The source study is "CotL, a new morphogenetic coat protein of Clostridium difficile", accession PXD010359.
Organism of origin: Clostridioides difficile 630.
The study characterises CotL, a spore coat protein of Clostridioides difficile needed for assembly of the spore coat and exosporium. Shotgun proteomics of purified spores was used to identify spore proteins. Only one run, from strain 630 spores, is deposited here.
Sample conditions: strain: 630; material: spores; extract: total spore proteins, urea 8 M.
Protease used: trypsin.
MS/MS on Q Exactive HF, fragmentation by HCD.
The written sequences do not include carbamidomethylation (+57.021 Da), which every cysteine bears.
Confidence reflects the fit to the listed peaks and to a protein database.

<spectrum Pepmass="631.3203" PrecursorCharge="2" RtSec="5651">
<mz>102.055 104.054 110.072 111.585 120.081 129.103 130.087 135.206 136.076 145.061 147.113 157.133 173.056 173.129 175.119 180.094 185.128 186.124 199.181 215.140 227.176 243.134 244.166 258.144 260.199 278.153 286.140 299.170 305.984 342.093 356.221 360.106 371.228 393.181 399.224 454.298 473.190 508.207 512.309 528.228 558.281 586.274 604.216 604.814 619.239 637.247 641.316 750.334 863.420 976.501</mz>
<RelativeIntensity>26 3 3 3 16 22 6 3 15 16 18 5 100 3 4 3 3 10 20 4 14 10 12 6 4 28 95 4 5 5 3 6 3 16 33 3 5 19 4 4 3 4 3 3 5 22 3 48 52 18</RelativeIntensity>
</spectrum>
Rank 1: [+43.0058]-ELIILEDDMK
Probability correct: 0.90
Next best: none found
Precursor error: -0.9 ppm | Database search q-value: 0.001 | Protein's organism: Clostridioides difficile
Annotated peaks: immonium E 102.055; immonium M 104.054; y1-H2O 129.103; y1-NH3 130.087; a1 145.061; y1 147.113; b1 173.056; int. LI-CO 199.181; int. LE-CO 215.140; int. LI 227.176; int. LE 243.134; a2 258.144; y2 278.153; b2 286.140; int. EDD-H2O 342.093; int. ILE 356.221; int. EDD 360.106; a3 371.228; y3 393.181; b3 399.224; int. LEDD 473.190; y4 508.207; b4 512.309; y5-H2O 619.239; y5 637.247; y6 750.334; y7 863.420; y8 976.501